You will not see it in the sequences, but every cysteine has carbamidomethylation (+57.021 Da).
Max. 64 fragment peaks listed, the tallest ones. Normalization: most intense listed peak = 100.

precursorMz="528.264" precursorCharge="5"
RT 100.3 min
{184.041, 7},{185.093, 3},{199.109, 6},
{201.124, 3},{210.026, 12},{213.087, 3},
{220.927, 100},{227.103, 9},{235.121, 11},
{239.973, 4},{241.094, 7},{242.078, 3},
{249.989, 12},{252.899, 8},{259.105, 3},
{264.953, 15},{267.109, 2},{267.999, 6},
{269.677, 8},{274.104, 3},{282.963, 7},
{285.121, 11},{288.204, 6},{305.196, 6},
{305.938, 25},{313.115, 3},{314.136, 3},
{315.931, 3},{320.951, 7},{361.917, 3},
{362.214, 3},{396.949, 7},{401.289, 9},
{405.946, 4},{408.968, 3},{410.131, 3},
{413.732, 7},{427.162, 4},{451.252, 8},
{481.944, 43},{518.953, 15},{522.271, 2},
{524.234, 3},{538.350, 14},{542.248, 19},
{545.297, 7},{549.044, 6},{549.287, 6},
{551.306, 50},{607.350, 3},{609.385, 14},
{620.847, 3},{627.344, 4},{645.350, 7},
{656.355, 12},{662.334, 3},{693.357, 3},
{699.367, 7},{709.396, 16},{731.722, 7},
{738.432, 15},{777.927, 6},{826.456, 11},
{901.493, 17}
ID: GNSADPESLDPHKTSTVYEAHILR
Conf.: 0.99
Calculated monoisotopic mass: 2636.2831 Da
Bonds covered: 16 of 23
Observed mass: 2636.284 Da
Residues whose order the peaks leave open: G1-S3, A4-D5, L9-D10, T14-S15, T16-V17, L23-R24
Peaks accounted for: 288.204 is y2, 401.289 is y3, 538.350 is y4, 269.677 is y4++, 609.385 is y5, 305.196 is y5++, 738.432 is y6, 901.493 is y7, 451.252 is y7++, 551.306 is y9++, 645.350 is y11++, 709.396 is y12++, 777.927 is y13++, 518.953 is y13+++, 826.456 is y14++, 627.344 is y16+++, 656.355 is y17+++, 699.367 is y18+++, 731.722 is y19+++, 259.105 is b3, 241.094 is b3-H2O, 242.078 is b3-NH3, 313.115 is b4-NH3, 427.162 is b5-H2O, 274.104 is SAD internal, 314.136 is PES internal, 542.248 is PESLD internal

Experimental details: The proteins underwent trypsin digestion. The experiment used Q Exactive as its mass spectrometer.